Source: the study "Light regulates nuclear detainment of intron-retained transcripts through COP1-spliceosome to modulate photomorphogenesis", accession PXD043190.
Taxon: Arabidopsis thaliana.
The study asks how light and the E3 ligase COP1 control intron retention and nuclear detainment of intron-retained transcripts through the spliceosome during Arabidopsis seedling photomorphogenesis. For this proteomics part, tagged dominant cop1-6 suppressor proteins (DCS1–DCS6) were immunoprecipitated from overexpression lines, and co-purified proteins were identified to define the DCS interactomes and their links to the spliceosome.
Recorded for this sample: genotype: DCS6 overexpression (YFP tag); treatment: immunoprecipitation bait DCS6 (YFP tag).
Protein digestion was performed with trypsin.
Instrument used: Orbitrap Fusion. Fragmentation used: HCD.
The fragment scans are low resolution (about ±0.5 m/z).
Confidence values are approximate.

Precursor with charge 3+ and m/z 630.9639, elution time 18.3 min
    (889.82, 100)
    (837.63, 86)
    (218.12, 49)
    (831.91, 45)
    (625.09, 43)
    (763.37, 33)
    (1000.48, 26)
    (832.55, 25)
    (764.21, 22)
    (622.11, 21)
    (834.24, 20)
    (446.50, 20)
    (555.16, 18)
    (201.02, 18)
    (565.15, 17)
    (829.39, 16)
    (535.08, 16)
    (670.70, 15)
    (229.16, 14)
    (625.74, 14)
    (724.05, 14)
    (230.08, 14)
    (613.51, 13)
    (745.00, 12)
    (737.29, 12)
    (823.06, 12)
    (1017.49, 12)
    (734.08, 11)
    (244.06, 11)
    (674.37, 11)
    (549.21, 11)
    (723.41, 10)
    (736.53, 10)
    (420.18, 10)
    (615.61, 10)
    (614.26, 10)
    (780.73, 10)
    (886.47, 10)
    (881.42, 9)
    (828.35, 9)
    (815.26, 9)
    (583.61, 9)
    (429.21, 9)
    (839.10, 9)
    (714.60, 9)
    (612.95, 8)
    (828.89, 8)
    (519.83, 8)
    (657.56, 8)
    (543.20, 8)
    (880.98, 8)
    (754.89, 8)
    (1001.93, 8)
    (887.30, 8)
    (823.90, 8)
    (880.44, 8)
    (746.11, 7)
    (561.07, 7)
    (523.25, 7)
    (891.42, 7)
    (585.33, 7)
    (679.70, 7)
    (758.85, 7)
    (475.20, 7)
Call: LDASRPASSDKNNDSDAK - 0.99
Modifications: none | Molecular formula: C74H123N25O33 | Precursor error: -0.9 ppm | Bonds covered: 7 of 17 | Precursor neutral mass: 1889.870 Da
Annotated peaks:
* 889.82 = y17 2+
* 837.63 = b16 2+
* 218.12 = y2
* 831.91 = y16 2+
* 625.09 = p-H2O 3+
* 763.37 = y7
* 1000.48 = b10
* 622.11 = b12 2+
* 565.15 = b11 2+
* 229.16 = b2
* 736.53 = b14 2+
* 420.18 = y4
* 828.35 = b16-H2O 2+
* 612.95 = b12-H2O 2+
* 880.44 = y17-H2O 2+
* 891.42 = y8